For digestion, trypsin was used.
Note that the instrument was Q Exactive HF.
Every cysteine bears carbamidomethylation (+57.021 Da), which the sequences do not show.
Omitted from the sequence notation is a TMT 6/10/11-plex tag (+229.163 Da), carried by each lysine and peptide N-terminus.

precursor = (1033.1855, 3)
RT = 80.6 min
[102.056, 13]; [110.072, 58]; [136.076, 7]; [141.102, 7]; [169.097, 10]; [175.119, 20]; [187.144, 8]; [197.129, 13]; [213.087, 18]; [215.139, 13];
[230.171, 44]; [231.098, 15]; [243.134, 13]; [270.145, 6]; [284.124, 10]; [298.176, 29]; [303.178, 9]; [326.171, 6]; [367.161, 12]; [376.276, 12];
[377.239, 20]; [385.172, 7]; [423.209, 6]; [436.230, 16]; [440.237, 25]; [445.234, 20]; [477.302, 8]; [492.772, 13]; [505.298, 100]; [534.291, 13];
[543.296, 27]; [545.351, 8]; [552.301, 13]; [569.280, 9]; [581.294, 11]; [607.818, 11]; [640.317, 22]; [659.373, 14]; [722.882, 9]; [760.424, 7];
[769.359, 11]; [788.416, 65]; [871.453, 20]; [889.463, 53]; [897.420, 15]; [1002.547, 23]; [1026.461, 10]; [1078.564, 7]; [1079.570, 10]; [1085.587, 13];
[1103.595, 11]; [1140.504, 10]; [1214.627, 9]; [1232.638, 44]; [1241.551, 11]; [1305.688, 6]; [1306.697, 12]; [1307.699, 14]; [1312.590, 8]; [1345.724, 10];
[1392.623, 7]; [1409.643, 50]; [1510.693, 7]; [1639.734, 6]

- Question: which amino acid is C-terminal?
  Arginine, i.e. R.

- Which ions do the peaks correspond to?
  175.119 is y1 +R | 303.178 is y2 +Q | 440.237 is y3 +H | 569.280 is y4 +E | 640.317 is y5 +A | 769.359 is y6 +E | 897.420 is y7 +Q | 1026.461 is y8 +E | 1140.504 is y9 +N | 1241.551 is y10 +T | 1312.590 is y11 +A | 1409.643 is y12 +P | 1510.693 is y13 +T | 1639.734 is y14 +E | 377.239 is b1 +F | 505.298 is b2 +Q | 659.373 is b4 +PG | 788.416 is b5 +E | 889.463 is b6 +T | 1002.547 is b7 +L | 1103.595 is b8 +T | 1232.638 is b9 +E | 1345.724 is b10 +I | 423.209 is y3-NH3 | 1392.623 is y12-NH3 | 871.453 is b6-H2O | 1085.587 is b8-H2O | 1214.627 is b9-H2O | 477.302 is a2 | 760.424 is a5 | 141.102 is int(PA-CO) | 169.097 is int(PA) | 187.144 is int(TL-CO) | 197.129 is int(TL-H2O) | 213.087 is int(ET-H2O) | 215.139 is int(TL) | 231.098 is int(ET) | 243.134 is int(EI) | 270.145 is int(TPA) | 284.124 is int(PGE) | 385.172 is int(PGET) | 102.056 is imm E | 110.072 is imm H | 230.171 is intact tag

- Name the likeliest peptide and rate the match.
  FQPGETLTEILETPATNEQEAEHQR (99%)

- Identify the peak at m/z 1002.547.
  m/z 1002.547 is b7: the first 7 residues (FQPGETL), charge 1+.

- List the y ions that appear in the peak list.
  y1, y2, y3, y4, y5, y6, y7, y8, y9, y10, y11, y12, y13 and y14.

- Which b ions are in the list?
  b1, b2, b4, b5, b6, b7, b8, b9 and b10.

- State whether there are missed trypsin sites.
  Count: 0.